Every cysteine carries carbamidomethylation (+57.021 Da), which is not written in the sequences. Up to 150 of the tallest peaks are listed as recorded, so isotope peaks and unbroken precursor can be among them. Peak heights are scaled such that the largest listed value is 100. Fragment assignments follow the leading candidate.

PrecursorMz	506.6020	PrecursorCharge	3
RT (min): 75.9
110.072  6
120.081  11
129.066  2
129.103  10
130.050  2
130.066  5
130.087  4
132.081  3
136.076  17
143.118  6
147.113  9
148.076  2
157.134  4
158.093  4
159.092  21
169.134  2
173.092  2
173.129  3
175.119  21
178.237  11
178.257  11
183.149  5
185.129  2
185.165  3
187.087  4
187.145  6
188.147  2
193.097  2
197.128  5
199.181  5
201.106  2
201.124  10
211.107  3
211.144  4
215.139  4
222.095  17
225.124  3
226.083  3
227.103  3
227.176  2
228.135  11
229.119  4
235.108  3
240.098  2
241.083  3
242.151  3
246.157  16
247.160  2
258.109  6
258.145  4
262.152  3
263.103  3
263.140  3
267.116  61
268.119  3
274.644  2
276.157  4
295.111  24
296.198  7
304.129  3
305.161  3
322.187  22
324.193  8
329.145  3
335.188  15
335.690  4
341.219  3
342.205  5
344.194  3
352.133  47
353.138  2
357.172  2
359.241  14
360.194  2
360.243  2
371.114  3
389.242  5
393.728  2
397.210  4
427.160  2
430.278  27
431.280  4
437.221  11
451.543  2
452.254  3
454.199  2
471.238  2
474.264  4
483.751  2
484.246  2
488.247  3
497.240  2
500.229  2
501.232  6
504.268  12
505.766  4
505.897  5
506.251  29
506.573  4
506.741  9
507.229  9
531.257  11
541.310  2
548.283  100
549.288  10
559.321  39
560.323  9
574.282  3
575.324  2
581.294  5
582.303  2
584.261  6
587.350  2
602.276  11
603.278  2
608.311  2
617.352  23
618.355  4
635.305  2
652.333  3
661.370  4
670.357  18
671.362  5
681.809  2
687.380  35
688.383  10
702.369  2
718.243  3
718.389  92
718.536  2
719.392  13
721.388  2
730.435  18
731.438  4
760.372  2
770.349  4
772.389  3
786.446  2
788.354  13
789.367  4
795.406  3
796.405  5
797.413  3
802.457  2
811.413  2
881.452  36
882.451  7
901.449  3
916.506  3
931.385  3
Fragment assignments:
y1-H2O: 129.103
y2-NH3++: 130.066
y1-NH3: 130.087
y1: 147.113
immonium W: 159.092
y2-H2O: 258.145
y2: 276.157
y3: 389.242
b5: 501.232
y4: 504.268
a6: 574.282
b6-H2O: 584.261
b6: 602.276
b6 isotope: 603.278
y5: 617.352
y5 isotope: 618.355
y6: 730.435
y6 isotope: 731.438
b7-H2O: 770.349
b7: 788.354
b8: 901.449
y7: 916.506
Proposed peptide: KADGETWLLDIEK
Match confidence: 0.90
Next best: nothing close
PTMs: none; Monoisotopic mass: 1516.7773 Da; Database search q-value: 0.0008; Stretches of unproven order: K1-E5

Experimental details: The sample material stems from Moorella thermoacetica ATCC 39073. Peptides were generated by digestion with trypsin. Data were collected with HCD fragmentation on Orbitrap Fusion Lumos.